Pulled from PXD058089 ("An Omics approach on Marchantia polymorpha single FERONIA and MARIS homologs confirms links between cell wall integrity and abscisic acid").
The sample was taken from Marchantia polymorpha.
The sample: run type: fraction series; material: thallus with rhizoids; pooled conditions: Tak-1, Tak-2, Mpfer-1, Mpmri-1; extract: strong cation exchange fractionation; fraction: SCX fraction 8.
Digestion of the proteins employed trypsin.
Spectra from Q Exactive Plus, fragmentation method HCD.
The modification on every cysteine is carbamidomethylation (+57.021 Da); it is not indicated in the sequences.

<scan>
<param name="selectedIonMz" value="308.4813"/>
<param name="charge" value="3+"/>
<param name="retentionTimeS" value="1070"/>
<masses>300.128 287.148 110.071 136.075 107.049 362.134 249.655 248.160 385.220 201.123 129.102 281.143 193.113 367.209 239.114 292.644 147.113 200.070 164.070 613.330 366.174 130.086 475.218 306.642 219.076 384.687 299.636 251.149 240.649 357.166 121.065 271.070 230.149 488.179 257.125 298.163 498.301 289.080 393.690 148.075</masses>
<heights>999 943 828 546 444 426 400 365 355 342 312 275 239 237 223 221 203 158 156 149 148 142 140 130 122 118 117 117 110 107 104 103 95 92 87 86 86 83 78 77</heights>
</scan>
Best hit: M[+15.9949]YDIHTK
Estimated confidence: 0.99
Modified residues: oxidation on M1; Calculated monoisotopic mass: 922.4219 Da; Error: +0.2 ppm; Matched intensity: 58%; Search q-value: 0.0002; Protein: Large ribosomal subunit protein uL23 N-terminal domain-containing protein (AXG93_773s1900, A0A176WA95); Neutral mass: 922.422 Da
Fragment ions: y1 at 147.113, y2 at 248.160, y3 at 385.220, y3++ at 193.113, y4 at 498.301, y4++ at 249.655, y5 at 613.330, y1-H2O at 129.102, y1-NH3 at 130.086, y2-H2O at 230.149, y3-H2O at 367.209, y4-H2O++ at 240.649, y5-H2O++ at 298.163, b3-CH4SO at 362.134, b4-CH4SO at 475.218, prec-CH4SO+++ at 287.148, internal DIH at 366.174, imm(H) at 110.071, imm(Y) at 136.075